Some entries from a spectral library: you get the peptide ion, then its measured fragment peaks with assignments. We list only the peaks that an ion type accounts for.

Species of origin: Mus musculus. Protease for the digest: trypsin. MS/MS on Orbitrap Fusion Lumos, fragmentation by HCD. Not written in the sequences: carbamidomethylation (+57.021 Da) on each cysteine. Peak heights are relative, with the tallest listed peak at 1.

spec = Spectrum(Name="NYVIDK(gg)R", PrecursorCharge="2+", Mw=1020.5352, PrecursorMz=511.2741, x=np.array([136.075,250.118,278.113,359.172,360.156,377.183,417.257,532.283,645.369,744.437]), intensity=np.array([0.242,1.000,0.439,0.062,0.065,0.313,0.505,0.195,0.934,0.927]), annotation=["imm(Y)","a2","b2","b3-H2O","b3-NH3","b3","y2","y3","y4","y5"])
Confidence: 0.99